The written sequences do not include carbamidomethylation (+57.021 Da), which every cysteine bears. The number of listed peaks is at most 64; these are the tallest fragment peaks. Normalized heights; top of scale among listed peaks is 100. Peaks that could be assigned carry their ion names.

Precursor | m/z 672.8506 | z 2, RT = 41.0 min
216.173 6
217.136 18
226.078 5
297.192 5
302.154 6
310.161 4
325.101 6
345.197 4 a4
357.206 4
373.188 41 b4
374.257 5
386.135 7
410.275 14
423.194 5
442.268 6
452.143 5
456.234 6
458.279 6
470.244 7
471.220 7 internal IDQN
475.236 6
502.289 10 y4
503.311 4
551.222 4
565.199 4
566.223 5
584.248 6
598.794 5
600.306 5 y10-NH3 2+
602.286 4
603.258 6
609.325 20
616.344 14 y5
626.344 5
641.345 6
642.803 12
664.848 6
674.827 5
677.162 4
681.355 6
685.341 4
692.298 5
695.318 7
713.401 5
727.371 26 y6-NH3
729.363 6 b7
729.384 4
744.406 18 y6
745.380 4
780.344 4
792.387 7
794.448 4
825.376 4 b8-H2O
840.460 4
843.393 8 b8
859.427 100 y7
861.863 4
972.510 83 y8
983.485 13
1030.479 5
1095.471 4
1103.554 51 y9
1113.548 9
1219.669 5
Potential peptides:
  GALMIDQNQNIK - almost certain
Formula: C56H97N17O19S | Monoisotopic mass: 1343.6867 Da | Precursor error: -0.1 ppm | Share of listed intensity explained: 55% | Protein: Glucosylceramidase (SAMN05444388_101367, A0A1M5GEC4) | Observed mass: 1343.687 Da | Residues the ladder does not order: G1-L3, Q9-K12

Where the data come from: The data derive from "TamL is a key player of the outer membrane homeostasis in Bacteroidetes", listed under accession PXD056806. organism=Flavobacterium johnsoniae. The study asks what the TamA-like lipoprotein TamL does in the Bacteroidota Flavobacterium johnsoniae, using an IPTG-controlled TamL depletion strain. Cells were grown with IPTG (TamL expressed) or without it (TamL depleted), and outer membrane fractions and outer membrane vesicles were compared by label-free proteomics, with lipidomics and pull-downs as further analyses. The sample: medium: CYE medium. Enzyme: trypsin. Instrument | timsTOF Pro.